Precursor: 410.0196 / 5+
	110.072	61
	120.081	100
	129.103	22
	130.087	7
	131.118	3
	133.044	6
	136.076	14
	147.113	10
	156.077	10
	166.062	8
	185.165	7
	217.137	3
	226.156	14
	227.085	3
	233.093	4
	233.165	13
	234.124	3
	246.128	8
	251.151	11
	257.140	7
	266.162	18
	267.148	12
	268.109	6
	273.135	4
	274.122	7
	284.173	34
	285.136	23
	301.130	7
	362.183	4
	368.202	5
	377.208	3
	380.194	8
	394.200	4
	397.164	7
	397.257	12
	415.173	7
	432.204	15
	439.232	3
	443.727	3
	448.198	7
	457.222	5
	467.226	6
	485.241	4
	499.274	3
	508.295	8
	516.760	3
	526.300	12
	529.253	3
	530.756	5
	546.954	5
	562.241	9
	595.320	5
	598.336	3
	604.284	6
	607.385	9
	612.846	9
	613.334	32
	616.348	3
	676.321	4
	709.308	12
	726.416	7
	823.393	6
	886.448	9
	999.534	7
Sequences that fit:
  LFFHYNPKLC[Carbamidomethyl]LSEIHK (very strong)
Modified residues: carbamidomethylation on C10 | Theoretical neutral mass: 2045.0557 Da | Precursor error: +2.9 ppm | Species: Homo sapiens
Identified fragments:
	110.072	61 imm(H)
	120.081	100 imm(F)
	129.103	22 y1-H2O
	130.087	7 y1-NH3
	131.118	3 ?
	133.044	6 imm(C(cam))
	136.076	14 imm(Y)
	147.113	10 y1
	156.077	10 ?
	166.062	8 ?
	185.165	7 ?
	217.137	3 ?
	226.156	14 int(PK)
	227.085	3 ?
	233.093	4 ?
	233.165	13 a2
	234.124	3 ?
	246.128	8 int(LC[Carbamidomethyl]-CO)
	251.151	11 int(IH)
	257.140	7 int(FH-CO)
	266.162	18 y2-H2O
	267.148	12 y2-NH3
	268.109	6 ?
	273.135	4 int(HY-CO)
	274.122	7 int(LC[Carbamidomethyl])
	284.173	34 y2
	285.136	23 int(FH)
	301.130	7 int(HY)
	362.183	4 int(EIH-H2O)
	368.202	5 ?
	377.208	3 ?
	380.194	8 int(EIH)
	394.200	4 ?
	397.164	7 ?
	397.257	12 y3
	415.173	7 int(HYN)
	432.204	15 int(FFH)
	439.232	3 ?
	443.727	3 y7++
	448.198	7 int(FHY)
	457.222	5 ?
	467.226	6 int(SEIH)
	485.241	4 ?
	499.274	3 int(PKLC[Carbamidomethyl])
	508.295	8 ?
	516.760	3 ?
	526.300	12 y4
	529.253	3 ?
	530.756	5 ?
	546.954	5 y13+++
	562.241	9 int(FHYN)
	595.320	5 y5-H2O
	598.336	3 ?
	604.284	6 ?
	607.385	9 ?
	612.846	9 y10++
	613.334	32 y5
	616.348	3 ?
	676.321	4 ?
	709.308	12 ?
	726.416	7 y6
	823.393	6 ?
	886.448	9 y7
	999.534	7 y8

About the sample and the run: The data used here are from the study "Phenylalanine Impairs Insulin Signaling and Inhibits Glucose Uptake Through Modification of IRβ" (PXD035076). The sample comes from Homo sapiens. Digestion protease: trypsin. Fragment spectra were generated by HCD and measured on Orbitrap Fusion Lumos.